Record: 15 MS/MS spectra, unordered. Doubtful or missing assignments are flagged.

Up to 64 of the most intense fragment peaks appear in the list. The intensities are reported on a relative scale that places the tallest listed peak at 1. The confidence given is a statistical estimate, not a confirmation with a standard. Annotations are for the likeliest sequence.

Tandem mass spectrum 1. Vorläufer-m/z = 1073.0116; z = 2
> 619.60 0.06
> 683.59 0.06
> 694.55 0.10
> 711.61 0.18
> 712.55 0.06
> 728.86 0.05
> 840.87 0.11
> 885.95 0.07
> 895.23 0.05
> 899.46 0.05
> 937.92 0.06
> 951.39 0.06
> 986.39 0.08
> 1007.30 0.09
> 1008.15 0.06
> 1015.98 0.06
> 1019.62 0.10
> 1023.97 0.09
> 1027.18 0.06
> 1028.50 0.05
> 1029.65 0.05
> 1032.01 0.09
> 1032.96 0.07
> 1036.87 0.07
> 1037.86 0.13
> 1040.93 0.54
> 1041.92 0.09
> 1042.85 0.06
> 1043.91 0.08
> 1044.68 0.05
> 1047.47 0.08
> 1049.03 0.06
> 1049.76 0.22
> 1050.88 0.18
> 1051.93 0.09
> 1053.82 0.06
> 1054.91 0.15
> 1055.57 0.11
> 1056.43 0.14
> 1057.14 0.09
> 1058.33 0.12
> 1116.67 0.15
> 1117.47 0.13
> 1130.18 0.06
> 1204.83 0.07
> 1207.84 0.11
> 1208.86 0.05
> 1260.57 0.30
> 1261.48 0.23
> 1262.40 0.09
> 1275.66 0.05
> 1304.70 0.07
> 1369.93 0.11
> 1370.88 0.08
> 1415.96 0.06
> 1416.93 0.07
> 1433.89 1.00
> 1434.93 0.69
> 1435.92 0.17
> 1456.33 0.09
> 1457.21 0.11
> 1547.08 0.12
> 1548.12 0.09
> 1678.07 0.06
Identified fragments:
mz,ion
619.60,y5
1049.76,y9
1207.84,y11
1433.89,y13
1547.08,y14
1678.07,y15
711.61,b7
1415.96,y13-H2O
1416.93,y13-NH3
694.55,b7-NH3
683.59,a7
712.55,b7 M+1
1050.88,y9 M+1
1208.86,y11 M+1
1434.93,y13 M+1
1548.12,y14 M+1
Proposed peptide: APGQLMLPEGTPM[+15.9949]ADYSPPR picked at isotope +1 - tentative

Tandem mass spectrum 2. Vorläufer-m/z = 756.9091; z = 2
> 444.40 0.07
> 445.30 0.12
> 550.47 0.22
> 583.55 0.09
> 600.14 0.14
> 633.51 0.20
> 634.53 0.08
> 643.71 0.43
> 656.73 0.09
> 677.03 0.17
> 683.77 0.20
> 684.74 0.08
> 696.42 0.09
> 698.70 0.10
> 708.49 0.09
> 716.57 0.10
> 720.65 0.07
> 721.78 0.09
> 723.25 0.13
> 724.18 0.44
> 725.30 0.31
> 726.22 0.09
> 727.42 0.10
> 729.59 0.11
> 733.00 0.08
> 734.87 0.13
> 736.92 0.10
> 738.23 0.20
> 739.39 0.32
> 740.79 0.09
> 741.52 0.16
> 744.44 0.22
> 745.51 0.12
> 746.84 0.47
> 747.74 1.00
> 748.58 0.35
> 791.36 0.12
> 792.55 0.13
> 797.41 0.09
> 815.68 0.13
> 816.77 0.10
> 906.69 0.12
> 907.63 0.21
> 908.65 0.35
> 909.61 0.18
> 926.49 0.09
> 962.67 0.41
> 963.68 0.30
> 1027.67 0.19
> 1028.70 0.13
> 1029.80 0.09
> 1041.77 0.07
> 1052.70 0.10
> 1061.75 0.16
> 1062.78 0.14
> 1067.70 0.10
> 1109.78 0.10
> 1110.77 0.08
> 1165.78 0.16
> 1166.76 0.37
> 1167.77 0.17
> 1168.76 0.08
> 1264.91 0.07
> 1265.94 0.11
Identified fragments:
mz,ion
744.44,y6
815.68,y7
962.67,y8
1061.75,y9
600.14,y10^2+
643.71,y11^2+
550.47,b5
1165.78,b10
1264.91,b11
747.74,precursor-H2O^2+
745.51,y6 M+1
963.68,y8 M+1
1062.78,y9 M+1
Proposed peptide: LISHVFAMEHVTK picked at isotope +1 - confident
Share of listed intensity explained: 31%

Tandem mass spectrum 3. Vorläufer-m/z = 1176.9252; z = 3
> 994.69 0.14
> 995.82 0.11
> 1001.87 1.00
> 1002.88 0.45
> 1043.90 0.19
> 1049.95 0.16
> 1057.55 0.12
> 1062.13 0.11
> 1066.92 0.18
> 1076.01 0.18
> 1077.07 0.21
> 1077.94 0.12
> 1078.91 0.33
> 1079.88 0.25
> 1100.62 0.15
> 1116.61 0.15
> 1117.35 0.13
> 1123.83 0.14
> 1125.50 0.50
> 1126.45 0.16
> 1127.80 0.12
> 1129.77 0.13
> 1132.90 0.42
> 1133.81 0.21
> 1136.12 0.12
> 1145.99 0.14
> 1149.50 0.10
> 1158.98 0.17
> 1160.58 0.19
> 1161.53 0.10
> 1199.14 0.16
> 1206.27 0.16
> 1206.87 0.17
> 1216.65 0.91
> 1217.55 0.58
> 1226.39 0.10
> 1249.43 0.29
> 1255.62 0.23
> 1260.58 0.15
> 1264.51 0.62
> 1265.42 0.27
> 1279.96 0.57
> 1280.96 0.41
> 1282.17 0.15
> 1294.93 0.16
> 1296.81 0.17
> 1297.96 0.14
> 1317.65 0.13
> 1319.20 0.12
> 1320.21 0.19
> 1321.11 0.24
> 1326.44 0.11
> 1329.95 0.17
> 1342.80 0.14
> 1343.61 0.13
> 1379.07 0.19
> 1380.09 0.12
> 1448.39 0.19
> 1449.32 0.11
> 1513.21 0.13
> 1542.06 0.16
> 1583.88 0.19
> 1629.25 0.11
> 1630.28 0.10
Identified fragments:
mz,ion
1001.87,y8
1132.90,y9
1279.96,y10
1379.07,y11
1542.06,y12
1629.25,y13
1049.95,y18^2+
1329.95,b12
1076.01,b20^2+
1125.50,b21^2+
1264.51,b23^2+
1002.88,y8 M+1
1133.81,y9 M+1
1280.96,y10 M+1
1380.09,y11 M+1
1630.28,y13 M+1
Proposed peptide: LVEYPDATHGFVTPDGTVSYVFMPEVLQFIR picked at isotope +1 - fairly confident
Share of listed intensity explained: 38%
Organism: Selaginella moellendorffii

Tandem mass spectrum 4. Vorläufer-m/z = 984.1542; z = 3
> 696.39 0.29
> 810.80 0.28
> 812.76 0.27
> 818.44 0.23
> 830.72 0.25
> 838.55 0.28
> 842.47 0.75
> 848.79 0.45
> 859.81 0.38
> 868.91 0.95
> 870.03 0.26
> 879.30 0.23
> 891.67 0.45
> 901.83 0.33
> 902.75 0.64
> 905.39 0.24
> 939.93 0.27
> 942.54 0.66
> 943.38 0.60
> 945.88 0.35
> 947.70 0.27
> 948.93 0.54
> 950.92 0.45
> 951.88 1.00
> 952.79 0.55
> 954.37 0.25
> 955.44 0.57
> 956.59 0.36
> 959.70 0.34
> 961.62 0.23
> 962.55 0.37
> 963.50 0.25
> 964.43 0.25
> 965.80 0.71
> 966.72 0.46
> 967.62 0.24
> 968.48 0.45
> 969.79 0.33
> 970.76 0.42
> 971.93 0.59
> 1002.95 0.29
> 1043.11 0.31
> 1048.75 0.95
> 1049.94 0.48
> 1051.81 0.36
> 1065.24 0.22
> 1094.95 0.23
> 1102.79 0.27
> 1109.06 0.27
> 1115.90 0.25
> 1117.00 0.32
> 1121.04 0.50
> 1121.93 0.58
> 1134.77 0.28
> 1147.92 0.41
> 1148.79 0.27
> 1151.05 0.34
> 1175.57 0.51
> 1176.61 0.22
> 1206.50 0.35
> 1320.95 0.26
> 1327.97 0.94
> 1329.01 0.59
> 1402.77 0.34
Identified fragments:
mz,ion
848.79,y8
947.70,y9
1048.75,y10
1147.92,y11
868.91,y16^2+
1206.50,y22^2+
842.47,y23^3+
951.88,b16^2+
1051.81,b18^2+
830.72,y8-H2O
1049.94,y10 M+1
1148.79,y11 M+1
Proposed peptide: YFDLGLPHRDETDDKVTVESAEATLK picked at isotope +1 - leaning

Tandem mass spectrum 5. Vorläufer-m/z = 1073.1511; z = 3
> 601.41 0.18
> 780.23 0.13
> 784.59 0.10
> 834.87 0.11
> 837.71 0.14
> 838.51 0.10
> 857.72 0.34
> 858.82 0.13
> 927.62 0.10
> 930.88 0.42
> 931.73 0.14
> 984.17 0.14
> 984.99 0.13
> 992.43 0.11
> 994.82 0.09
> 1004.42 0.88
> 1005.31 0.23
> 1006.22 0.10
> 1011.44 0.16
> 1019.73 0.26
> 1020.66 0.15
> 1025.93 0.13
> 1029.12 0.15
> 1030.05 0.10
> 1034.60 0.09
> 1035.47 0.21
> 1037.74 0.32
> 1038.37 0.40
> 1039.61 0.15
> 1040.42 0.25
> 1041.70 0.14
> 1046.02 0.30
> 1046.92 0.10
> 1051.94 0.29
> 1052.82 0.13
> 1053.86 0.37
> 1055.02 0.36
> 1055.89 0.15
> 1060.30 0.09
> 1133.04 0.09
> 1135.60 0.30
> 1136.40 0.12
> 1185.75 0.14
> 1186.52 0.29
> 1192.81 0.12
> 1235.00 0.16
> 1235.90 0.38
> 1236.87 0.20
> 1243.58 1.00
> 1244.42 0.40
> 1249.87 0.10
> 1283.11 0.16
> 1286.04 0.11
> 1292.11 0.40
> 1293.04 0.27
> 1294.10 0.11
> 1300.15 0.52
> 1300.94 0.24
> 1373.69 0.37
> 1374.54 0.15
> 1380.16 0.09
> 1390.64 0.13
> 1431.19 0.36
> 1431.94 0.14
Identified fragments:
mz,ion
780.23,y14^2+
930.88,y16^2+
1004.42,y17^2+
1053.86,y18^2+
1135.60,y19^2+
1186.52,y20^2+
1243.58,y21^2+
1300.15,y22^2+
1373.69,y23^2+
1431.19,y24^2+
1034.60,y9-H2O
1035.47,y9-NH3
Proposed peptide: EGGLDM[+15.9949]IDTYVFWDGHEPSPGIYN[+0.9840]FQGR - leaning; EGGLDM[+15.9949]IDTYVFWDGHEPSPGIYNFQ[+0.9840]GR - doubtful

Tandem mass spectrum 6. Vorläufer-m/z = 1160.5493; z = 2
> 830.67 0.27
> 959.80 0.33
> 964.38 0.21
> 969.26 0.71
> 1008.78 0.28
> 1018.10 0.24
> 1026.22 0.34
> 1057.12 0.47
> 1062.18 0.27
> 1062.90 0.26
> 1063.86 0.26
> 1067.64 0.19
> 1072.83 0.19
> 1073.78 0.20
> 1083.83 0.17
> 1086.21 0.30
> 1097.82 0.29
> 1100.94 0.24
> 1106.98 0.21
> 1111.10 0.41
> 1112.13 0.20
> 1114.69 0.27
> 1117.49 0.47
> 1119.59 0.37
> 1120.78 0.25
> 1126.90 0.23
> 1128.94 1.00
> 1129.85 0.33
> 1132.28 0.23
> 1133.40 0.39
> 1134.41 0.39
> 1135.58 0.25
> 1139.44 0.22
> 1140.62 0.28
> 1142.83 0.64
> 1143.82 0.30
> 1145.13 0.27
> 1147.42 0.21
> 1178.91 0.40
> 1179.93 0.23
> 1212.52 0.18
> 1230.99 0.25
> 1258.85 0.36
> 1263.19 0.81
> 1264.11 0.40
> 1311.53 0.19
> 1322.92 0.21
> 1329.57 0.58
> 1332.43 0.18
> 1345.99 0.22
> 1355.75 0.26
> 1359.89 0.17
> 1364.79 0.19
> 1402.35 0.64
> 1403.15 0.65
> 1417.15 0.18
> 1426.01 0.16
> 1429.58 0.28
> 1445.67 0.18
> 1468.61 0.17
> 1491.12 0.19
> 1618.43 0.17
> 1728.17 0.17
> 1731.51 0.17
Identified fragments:
mz,ion
830.67,y9
959.80,y10
1072.83,y11
1258.85,y13
1329.57,y14
969.26,y19^2+
1026.22,y20^2+
1119.59,b11
1120.78,b11 M+1
Proposed peptide: LGVNPIM[+15.9949]M[+31.9898]SAGELESGNAGEPAK - tentative

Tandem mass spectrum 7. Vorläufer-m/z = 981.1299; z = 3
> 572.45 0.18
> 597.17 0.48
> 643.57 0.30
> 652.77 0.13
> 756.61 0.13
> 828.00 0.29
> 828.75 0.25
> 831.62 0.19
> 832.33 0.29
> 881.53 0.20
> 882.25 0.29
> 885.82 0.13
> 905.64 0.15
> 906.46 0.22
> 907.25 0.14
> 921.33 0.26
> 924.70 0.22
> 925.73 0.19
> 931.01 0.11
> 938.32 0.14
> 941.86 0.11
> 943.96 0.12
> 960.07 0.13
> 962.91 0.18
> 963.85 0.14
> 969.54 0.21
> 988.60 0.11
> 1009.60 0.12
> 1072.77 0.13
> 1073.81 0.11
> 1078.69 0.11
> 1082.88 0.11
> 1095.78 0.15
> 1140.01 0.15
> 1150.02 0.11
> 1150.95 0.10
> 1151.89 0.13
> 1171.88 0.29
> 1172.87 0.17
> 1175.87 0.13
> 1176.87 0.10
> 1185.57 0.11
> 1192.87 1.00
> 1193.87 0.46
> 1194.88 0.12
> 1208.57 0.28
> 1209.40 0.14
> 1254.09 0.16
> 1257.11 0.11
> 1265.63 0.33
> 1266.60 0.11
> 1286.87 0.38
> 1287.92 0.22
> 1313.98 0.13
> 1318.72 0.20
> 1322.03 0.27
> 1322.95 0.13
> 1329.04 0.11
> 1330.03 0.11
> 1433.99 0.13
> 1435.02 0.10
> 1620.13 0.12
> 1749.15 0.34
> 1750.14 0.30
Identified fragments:
mz,ion
572.45,y4
643.57,y5
756.61,y6
924.70,y8
1082.88,y19^2+
1265.63,y22^2+
1072.77,b10
1171.88,b11
1286.87,b12
1620.13,b15
1749.15,b16
1318.72,b25^2+
1433.99,b13 or y26-H2O^2+
1073.81,b10 M+1
1172.87,b11 M+1
1287.92,b12 M+1
1750.14,b16 M+1
Proposed peptide: GGLALNHDFFVDFGEEPN[+0.9840]GPALAHEMR - leaning

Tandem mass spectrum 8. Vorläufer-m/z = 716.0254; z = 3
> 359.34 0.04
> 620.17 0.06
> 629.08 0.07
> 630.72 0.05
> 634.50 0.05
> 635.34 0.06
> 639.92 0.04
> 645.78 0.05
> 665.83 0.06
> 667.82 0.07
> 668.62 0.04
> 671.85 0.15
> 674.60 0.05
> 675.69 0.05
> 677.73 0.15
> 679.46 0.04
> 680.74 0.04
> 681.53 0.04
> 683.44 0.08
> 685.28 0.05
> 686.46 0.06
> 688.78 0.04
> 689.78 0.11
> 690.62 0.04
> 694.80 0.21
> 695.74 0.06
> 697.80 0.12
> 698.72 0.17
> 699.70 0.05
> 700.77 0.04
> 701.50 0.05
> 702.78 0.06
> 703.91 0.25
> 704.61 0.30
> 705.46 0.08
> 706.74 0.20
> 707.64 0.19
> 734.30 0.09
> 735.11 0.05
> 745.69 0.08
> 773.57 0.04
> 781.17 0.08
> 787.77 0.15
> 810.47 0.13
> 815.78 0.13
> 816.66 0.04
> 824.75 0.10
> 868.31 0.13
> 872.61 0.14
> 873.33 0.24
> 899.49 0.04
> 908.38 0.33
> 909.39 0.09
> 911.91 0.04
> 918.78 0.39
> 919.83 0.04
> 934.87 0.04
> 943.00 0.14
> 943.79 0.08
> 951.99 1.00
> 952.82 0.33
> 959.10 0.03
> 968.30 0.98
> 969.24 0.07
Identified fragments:
mz,ion
734.30,y14^2+
815.78,y15^2+
872.61,y16^2+
908.38,y17^2+
951.99,y18^2+
677.73,y13^2+ or y19^3+
Proposed peptide: DQSANYLDVIDKHTGQAAAK picked at isotope +1 - tentative; DQSANYLDVIDKHTGQ[+0.9840]AAAK - doubtful

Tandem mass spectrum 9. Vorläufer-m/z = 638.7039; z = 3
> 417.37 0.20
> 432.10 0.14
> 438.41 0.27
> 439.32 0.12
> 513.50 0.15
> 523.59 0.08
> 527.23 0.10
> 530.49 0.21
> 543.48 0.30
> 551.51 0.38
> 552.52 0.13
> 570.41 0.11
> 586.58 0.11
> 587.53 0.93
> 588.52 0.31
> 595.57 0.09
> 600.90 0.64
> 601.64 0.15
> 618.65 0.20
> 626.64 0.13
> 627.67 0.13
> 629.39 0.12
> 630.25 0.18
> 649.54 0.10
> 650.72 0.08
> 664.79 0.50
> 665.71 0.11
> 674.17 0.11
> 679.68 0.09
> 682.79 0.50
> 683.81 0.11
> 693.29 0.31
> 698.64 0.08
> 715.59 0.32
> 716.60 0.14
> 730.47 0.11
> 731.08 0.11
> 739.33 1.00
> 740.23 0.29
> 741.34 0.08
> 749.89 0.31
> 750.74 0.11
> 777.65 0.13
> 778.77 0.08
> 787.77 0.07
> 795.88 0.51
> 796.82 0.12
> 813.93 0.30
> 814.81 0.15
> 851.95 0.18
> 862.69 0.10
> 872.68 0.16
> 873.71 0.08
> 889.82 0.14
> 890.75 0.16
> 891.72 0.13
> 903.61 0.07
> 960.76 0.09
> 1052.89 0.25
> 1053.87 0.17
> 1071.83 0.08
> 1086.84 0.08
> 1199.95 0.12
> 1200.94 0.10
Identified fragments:
mz,ion
417.37,y3
530.49,y4
587.53,y5
715.59,y6
862.69,y7
432.10,y7^2+
618.65,y10^2+
682.79,y11^2+
739.33,y12^2+
795.88,y13^2+
438.41,b5
551.51,b6
679.68,b7
889.82,b9
1052.89,b10
527.23,b10^2+
1199.95,b11
664.79,b12^2+
693.29,b13^2+
749.89,b14^2+
813.93,b15^2+
513.50,y8^2+ or y4-NH3
552.52,b6 M+1
588.52,y5 M+1
716.60,y6 M+1
1053.87,b10 M+1
1200.94,b11 M+1
Proposed peptide: GGPLLLKPIYFQGLQNR - confident
Share of listed intensity explained: 61%
Organism: Selaginella moellendorffii
Termini: one end was not made by the enzyme

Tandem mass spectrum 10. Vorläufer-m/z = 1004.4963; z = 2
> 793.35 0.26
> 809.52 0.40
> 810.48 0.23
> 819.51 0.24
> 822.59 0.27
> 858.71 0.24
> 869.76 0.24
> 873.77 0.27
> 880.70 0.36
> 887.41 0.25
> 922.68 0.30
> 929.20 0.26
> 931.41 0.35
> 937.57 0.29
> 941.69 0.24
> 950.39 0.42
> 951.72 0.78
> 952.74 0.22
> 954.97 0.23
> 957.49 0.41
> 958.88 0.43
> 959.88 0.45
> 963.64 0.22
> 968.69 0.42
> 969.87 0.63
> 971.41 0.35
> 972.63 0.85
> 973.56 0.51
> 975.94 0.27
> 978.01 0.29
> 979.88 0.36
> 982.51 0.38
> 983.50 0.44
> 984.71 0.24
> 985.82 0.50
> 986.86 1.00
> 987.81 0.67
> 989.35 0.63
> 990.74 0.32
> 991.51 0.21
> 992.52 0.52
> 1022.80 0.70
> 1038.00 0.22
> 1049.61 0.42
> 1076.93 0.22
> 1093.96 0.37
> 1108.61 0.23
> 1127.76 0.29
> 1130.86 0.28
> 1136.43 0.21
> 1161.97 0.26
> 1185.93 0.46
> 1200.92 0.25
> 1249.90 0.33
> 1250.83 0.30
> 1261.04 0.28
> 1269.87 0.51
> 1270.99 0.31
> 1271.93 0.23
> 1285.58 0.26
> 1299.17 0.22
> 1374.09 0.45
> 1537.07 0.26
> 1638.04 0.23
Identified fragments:
mz,ion
809.52,y7
880.70,y8
951.72,y9
1022.80,y10
1537.07,y15
1638.04,y16
887.41,b9
986.86,b10
810.48,y7 M+1
952.74,y9 M+1
987.81,b10 M+1
Proposed peptide: LTGVTGNDQ[+0.9840]VAAAM[+15.9949]GIYGPR - doubtful; LTGVTGN[+0.9840]DQVAAAM[+15.9949]GIYGPR - doubtful

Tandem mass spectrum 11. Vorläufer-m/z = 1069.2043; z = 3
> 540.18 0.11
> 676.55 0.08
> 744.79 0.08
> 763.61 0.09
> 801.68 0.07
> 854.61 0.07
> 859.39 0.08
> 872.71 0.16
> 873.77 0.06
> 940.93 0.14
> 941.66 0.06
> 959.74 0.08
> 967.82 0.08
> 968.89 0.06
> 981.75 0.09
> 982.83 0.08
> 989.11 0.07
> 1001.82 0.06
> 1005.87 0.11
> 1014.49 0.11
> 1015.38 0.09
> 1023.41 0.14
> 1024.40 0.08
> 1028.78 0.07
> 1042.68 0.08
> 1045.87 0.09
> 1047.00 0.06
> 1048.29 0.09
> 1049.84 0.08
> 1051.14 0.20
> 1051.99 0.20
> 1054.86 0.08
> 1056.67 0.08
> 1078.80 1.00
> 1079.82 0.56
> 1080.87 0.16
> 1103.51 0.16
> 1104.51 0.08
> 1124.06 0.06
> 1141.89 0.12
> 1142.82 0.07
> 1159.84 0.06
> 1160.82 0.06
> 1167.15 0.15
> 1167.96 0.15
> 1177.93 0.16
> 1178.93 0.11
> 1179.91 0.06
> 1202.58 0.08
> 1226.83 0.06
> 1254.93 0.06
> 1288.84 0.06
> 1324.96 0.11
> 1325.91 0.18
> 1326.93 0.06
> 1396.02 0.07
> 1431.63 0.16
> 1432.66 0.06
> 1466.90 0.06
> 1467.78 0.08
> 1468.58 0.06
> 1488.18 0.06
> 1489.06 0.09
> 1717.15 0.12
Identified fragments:
mz,ion
676.55,y6
763.61,y7
981.75,y9
1078.80,y10
540.18,y10^2+
1177.93,y11
1324.96,y12
1124.06,y21^2+
1167.15,y22^2+
801.68,b8
872.71,b9
959.74,b10
1288.84,b13
1160.82,y11-NH3
854.61,b9-H2O
1042.68,b11-H2O
1005.87,b20-H2O^2+
873.77,b9 M+1
1079.82,y10 M+1
1178.93,y11 M+1
Proposed peptide: SASEIEALASTVEN[+0.9840]TGGVYFVPAFSGLYAPR picked at isotope +1 - fairly confident
Share of listed intensity explained: 44%

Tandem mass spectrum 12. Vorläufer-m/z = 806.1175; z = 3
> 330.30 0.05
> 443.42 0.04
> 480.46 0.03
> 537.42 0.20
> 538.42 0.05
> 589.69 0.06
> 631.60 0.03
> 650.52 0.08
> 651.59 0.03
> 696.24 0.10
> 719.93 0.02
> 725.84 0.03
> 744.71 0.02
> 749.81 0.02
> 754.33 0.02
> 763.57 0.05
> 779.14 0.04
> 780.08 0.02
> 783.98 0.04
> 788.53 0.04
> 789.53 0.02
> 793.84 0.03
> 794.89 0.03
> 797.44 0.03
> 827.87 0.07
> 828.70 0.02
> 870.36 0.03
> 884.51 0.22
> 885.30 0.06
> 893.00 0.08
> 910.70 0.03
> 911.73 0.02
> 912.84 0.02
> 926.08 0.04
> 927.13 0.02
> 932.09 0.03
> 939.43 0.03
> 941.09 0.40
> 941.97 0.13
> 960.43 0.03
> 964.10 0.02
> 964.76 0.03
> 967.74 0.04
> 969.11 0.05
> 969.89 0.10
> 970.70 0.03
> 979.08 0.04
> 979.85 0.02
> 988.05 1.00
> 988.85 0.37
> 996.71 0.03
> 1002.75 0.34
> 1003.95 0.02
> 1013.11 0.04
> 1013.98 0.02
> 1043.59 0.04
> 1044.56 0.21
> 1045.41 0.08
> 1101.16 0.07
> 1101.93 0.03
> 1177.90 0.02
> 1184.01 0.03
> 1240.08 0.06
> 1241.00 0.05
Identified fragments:
mz,ion
480.46,y3
537.42,y4
650.52,y5
763.57,y6
910.70,y7
967.74,y8
1044.56,y19^2+
330.30,b3
443.42,b4
884.51,b17^2+
538.42,y4 M+1
651.59,y5 M+1
Proposed peptide: TDILPPIHPALAPLGFLLGSW[+31.9898]R - tentative

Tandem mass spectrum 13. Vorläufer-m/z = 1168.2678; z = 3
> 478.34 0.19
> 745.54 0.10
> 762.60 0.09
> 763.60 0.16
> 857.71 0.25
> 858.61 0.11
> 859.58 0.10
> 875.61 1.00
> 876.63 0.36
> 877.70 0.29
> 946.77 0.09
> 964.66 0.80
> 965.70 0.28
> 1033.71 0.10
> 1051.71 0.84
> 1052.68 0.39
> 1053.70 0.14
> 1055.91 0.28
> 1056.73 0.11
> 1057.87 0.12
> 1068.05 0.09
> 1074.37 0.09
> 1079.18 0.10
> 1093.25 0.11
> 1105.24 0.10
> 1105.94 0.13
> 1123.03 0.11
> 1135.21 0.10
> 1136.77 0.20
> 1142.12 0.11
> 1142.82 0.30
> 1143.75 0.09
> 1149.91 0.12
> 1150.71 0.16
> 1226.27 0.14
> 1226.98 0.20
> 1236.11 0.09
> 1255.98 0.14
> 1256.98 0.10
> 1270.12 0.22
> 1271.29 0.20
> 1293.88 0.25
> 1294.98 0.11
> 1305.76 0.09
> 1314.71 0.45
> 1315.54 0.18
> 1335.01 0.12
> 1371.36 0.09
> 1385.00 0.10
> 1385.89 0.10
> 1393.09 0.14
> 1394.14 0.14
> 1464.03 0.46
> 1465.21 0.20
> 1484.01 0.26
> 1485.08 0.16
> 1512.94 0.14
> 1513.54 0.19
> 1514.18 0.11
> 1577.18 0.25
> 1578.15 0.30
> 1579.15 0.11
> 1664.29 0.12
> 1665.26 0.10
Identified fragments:
mz,ion
478.34,y4
763.60,y7
964.66,y9
1051.71,y10
1293.88,y12
762.60,b8
875.61,b9
1142.82,b12
1255.98,b13
1385.00,b14
1484.01,b15
1055.91,b21^2+
1105.24,b22^2+
1226.27,b24^2+
1270.12,b25^2+
1512.94,b30^2+
857.71,b9-H2O
745.54,b8-NH3 or y7-H2O
876.63,b9 M+1
965.70,y9 M+1
1052.68,y10 M+1
1143.75,b12 M+1
1256.98,b13 M+1
1294.98,y12 M+1
1385.89,b14 M+1
1485.08,b15 M+1
Proposed peptide: IQGMGAGFIPGILEVGILDEVVEISSNDAVEMAK picked at isotope +1 - leaning

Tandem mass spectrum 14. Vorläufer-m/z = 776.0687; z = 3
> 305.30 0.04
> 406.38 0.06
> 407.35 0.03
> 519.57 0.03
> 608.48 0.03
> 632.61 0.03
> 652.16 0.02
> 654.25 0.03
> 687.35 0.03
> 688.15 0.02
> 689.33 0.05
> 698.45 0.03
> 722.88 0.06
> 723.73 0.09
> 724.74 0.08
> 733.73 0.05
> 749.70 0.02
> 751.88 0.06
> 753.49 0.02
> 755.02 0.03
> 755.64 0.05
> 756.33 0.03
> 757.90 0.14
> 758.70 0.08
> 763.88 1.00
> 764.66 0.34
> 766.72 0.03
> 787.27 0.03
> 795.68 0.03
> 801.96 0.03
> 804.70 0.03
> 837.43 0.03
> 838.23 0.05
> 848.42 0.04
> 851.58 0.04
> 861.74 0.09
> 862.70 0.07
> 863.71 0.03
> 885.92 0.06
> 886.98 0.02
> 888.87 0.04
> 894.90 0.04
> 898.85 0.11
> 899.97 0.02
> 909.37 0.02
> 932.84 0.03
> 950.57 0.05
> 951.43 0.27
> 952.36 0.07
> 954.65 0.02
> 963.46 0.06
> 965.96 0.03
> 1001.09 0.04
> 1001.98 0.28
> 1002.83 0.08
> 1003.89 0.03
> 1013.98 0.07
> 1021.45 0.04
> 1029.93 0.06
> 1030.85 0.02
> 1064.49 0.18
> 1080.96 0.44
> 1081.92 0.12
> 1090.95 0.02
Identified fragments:
mz,ion
305.30,y3
406.38,y4
861.74,y9
755.02,y16^2+
898.85,y18^2+
1064.49,y21^2+
Proposed peptide: QATTETWLVEAAAAGATILTGTK and a sodium ion in place of a proton (+21.982 Da), position not fixed by the fragments - fairly confident

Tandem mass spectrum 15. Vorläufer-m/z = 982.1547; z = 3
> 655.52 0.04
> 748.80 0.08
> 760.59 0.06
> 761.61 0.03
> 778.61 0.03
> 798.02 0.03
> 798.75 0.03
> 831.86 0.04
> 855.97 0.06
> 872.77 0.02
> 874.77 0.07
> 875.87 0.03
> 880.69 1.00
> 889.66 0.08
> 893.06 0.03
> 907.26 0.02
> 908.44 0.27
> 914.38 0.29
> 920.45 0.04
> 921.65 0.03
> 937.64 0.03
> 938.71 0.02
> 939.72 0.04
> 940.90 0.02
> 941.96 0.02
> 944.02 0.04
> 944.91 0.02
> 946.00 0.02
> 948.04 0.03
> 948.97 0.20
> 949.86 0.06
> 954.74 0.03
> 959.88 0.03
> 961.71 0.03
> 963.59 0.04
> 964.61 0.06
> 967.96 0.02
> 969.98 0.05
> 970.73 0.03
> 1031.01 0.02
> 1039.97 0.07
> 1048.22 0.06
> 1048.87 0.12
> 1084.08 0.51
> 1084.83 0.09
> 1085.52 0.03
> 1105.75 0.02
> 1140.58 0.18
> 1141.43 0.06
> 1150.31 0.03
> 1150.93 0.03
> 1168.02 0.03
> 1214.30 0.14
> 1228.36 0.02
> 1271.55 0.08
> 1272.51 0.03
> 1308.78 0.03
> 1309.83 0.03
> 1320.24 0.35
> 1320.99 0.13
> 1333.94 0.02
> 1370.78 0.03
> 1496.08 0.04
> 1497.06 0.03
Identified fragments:
mz,ion
748.80,y13^2+
855.97,y15^2+
948.97,y16^2+
1048.87,y18^2+
1084.08,y19^2+
1140.58,y20^2+
1214.30,y21^2+
1271.55,y22^2+
1320.24,y23^2+
880.69,y23^3+
1370.78,y24^2+
914.38,y24^3+
908.44,y24-NH3^3+ or y24-H2O^3+
Proposed peptide: GFTPDFIAQAWDVPEETVN[+0.9840]TLLHSQK - tentative; GFTPDFIAQAWDVPEETVNTLLHSQ[+0.9840]K - doubtful

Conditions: Sample species: Selaginella moellendorffii. The digesting enzyme was trypsin. The data come from Orbitrap Fusion Lumos. MS2 resolution: low (0.5 m/z tolerance).